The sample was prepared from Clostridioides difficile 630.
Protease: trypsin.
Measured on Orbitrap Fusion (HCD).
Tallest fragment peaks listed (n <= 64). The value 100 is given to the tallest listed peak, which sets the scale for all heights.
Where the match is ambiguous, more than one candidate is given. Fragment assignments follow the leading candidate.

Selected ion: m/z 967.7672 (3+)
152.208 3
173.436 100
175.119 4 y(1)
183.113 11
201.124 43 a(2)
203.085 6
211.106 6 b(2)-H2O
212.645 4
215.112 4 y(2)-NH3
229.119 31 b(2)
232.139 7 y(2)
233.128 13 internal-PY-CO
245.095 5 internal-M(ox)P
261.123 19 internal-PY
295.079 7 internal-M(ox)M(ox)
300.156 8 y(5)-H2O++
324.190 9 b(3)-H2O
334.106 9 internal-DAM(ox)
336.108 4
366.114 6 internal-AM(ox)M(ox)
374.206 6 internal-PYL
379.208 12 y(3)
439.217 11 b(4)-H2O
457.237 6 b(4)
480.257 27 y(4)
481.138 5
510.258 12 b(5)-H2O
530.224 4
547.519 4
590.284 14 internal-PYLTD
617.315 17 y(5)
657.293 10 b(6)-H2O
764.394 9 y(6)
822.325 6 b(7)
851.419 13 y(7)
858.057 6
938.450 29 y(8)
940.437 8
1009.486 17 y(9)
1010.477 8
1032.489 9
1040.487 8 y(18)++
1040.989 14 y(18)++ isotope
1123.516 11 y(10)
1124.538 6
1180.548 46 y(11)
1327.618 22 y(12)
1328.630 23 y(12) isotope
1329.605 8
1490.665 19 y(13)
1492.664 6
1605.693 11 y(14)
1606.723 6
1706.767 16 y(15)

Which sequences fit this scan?
EVLDAM(ox)M(ox)PYLTDYFGNASSFHTFGR
Confidence: secure

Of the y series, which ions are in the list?
y1, y2, y3, y4, y5, y6, y7, y8, y9, y10, y11, y12, y13, y14, y15 and y18.

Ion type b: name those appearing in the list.
b2, b4 and b7.

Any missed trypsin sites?
None.

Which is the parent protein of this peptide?
Cysteine desulfurase IscS (iscS2, Q18BE4), residues 19 to 43.